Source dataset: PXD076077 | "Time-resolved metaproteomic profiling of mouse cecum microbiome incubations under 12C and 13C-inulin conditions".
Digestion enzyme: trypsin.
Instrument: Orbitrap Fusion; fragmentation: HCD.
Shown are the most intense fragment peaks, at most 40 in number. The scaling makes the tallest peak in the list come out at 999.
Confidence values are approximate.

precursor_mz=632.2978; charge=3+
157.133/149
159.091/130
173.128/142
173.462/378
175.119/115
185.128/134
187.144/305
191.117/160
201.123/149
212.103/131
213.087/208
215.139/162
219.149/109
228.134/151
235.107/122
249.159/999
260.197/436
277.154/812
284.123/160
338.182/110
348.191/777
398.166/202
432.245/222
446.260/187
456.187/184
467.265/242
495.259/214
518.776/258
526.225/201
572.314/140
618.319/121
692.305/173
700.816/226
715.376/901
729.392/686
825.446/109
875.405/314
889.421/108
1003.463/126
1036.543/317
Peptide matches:
1. IYAFPDANNC[+57.0215]PWGELK, probability 0.99
Modified residues: carbamidomethylation on C10 | Precursor mass error: -0.2 ppm | Intensity explained: 54% | Precursor neutral mass: 1893.872 Da | Stretches of unproven order: I1-Y2, P5-N8, P11-W12, G13-E14, L15-K16
Peak identities: y2 +LK = 260.197, y4 +GE = 446.260, y6 +PW = 729.392, y7 +C[+57.0215] = 889.421, y8 +N = 1003.463, y12 2+ = 700.816, b2 +IY = 277.154, b3 +A = 348.191, b4 +F = 495.259, y12-NH3 2+ = 692.305, a2 = 249.159, a4 = 467.265, int. PD = 213.087, int. YA = 235.107, int. PDA = 284.123, int. PDAN = 398.166, immonium W = 159.091